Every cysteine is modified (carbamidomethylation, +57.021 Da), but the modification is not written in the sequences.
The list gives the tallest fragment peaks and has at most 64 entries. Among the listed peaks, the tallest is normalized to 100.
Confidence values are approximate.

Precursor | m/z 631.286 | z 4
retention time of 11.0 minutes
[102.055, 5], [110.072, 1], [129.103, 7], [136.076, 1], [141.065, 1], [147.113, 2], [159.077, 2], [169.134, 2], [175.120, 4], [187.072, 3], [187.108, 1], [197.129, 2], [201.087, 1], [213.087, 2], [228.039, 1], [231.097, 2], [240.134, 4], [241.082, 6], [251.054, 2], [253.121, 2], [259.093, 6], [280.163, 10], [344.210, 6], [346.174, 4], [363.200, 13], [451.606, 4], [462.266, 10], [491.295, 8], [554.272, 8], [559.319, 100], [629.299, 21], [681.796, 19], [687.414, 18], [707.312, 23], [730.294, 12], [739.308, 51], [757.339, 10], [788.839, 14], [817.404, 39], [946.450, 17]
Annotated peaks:
175.12,y1 +R
363.20,y3 +ST
462.27,y4 +V
559.32,y5 +P
280.16,y5²⁺
817.40,y7 +EE
946.45,y8 +E
681.80,b12²⁺
739.31,b13²⁺ +D
788.84,b14²⁺ +V
346.17,y3-NH3
240.13,b2-NH3
730.29,b13-H2O²⁺
159.08,GE-CO internal
169.13,PV-CO internal
187.07,GE internal
187.11,VS internal
197.13,PV internal
201.09,EA internal
231.10,EE-CO internal
241.08,EE-H2O internal
259.09,EE internal
102.06,imm. E
First choice: KQGEGEEEAKEM[+15.9949]DVEEEPVSTR
Chance of being right: 90%
Alternatives: none
Monoisotopic mass: 2521.1126 Da
Source protein: Uncharacterized protein (PPAR00522_LOCUS16633, A0A7S0VCV2)
Position in protein: 52-73
Observed mass: 2521.115 Da
Order taken from the database: K1-M12, S20-T21

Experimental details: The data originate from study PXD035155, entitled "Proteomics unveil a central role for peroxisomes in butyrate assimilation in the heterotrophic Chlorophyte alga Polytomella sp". The sample was sourced from Polytomella sp. SAG 198.80. Proteolytic enzyme: trypsin. Note that the instrument was Q Exactive HF.